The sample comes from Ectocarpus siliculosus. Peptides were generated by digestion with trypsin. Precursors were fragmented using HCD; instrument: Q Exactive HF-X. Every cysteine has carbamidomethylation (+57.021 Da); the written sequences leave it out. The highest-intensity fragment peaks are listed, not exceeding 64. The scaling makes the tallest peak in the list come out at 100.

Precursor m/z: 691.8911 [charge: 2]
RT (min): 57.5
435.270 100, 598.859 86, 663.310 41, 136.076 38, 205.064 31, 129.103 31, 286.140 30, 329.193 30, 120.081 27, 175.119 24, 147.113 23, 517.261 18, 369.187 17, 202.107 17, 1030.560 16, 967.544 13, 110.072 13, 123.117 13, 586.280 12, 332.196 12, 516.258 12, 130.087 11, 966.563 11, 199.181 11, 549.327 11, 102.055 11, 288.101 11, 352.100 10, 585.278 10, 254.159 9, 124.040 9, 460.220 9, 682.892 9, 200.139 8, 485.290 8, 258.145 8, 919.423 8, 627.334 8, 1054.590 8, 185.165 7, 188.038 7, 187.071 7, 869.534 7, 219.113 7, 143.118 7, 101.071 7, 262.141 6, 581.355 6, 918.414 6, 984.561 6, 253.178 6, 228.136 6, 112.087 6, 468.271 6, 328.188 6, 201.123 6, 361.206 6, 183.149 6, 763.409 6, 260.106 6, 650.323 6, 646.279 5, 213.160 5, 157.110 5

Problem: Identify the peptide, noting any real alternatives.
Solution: {"ADVLDSALLRPGR": "99%"}

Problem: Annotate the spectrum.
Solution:
  112.087 immonium R-NH3
  157.110 y1-H2O+
  175.119 y1+
  187.071 b2+
  258.145 a3+
  286.140 b3+
  328.188 internal DVL
  329.193 y3+
  435.270 y8++
  468.271 y4-NH3+
  485.290 y4+
  549.327 y10++
  581.355 y5-NH3+
  598.859 y11++
  682.892 parent-H2O++
  869.534 y8+
  984.561 y9+
  1054.590 b10+

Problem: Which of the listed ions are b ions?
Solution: b2, b3 and b10.

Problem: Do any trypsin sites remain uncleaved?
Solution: No.